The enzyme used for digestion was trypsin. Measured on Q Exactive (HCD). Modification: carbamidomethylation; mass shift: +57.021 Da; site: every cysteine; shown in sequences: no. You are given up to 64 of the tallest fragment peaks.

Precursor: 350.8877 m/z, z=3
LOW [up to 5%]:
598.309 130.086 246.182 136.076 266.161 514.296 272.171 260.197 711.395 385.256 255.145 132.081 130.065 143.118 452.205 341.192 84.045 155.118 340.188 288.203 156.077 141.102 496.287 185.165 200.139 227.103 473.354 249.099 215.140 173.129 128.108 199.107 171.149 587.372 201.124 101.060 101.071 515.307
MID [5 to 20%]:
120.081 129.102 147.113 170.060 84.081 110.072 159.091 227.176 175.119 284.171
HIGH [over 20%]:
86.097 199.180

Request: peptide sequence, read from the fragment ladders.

With a charge of 3+, the precursor at m/z 350.8877 amounts to 1049.641 Da as a neutral molecule.

y series, read from the C-terminus, beginning at water plus a proton (19.018):
y1 147.113: +128.095 = K
y2 284.171: +137.058 = H
y4 598.309: +314.138 = maybe Q + W; order not shown
y5 711.395: +113.086 = L/I
Spacing between the final y ion and MH+: 339.25 = unidentified residues

Result: <gap 339.25>L<gap 314.138>HK, incomplete where a mass is shown. L is written for L/I.

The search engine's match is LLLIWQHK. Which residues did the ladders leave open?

LLL weighs 339.252, for the gap of 339.25.
WQ weighs 314.138, for the gap of 314.138.
Peptide mass: 1049.639 Da (calculated).

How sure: 0.99
Annotation: 86.097 imm(L/I), 199.180 a2, 129.102 y1-H2O, 147.113 y1, 84.081 imm(K-NH3), 110.072 imm(H), 159.091 imm(W), 227.176 b2, 284.171 y2, 598.309 y4, 130.086 y1-NH3, 266.161 y2-H2O, 711.395 y5, 452.205 internal-WQH, 84.045 imm(Q-NH3), 101.071 imm(Q)